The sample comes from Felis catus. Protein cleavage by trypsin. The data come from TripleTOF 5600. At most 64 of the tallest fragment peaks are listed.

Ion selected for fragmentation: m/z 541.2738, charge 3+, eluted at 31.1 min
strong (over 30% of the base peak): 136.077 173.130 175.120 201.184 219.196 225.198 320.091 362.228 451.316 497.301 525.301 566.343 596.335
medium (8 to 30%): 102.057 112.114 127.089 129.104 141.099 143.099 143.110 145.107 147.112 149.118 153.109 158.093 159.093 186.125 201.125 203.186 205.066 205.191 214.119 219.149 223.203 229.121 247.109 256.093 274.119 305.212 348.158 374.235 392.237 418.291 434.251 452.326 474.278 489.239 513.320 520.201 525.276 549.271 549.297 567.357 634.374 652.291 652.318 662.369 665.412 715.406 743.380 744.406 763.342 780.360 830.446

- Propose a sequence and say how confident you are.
  [iTRAQ8plex]-GYAFVQYANER
Reliability: 0.90

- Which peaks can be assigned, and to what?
  175.120,y1
489.239,y4
652.318,y5
780.360,y6
549.271,y9^2+
362.228,b1
525.301,b2
596.335,b3
158.093,y1-17
763.342,y6-17
497.301,a2
136.077,Y immonium
305.212,intact tag

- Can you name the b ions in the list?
  b1, b2 and b3.